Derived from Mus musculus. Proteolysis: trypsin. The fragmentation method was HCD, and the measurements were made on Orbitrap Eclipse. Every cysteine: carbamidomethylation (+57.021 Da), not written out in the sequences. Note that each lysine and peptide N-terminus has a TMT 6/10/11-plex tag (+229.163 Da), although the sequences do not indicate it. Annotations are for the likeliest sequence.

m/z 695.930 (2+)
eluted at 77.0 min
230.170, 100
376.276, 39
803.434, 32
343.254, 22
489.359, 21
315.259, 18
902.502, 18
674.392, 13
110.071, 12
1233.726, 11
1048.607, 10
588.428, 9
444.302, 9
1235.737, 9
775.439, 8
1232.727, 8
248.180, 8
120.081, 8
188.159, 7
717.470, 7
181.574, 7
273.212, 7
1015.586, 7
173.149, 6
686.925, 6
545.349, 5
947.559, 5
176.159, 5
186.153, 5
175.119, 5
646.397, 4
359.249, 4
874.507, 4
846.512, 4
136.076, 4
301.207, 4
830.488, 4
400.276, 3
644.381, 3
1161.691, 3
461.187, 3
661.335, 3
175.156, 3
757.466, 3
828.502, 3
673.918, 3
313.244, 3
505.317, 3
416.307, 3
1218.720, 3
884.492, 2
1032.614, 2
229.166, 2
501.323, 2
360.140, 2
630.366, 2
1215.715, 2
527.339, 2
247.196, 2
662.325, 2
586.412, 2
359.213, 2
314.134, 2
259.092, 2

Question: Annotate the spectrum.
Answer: 230.170 = whole tag | 259.092 = EE internal | 315.259 = a1 | 343.254 = b1 | 359.249 = y1-NH3 | 360.140 = TEE internal | 376.276 = y1 | 416.307 = a2 | 444.302 = b2 | 461.187 = TTEE internal | 489.359 = y2 | 527.339 = b3-H2O | 545.349 = b3 | 588.428 = y3 | 646.397 = a4 | 674.392 = b4 | 686.925 = prec-H2O++ | 717.470 = y4 | 775.439 = a5 | 803.434 = b5 | 828.502 = y5-H2O | 846.512 = y5 | 874.507 = a6 | 884.492 = b6-H2O | 902.502 = b6 | 947.559 = y6 | 1015.586 = b7 | 1048.607 = y7

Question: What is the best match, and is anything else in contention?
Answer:
1. LTTEEVIK (0.99)

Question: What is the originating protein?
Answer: Protein phosphatase 1G (Ppm1g, Q61074), residues 105 to 112.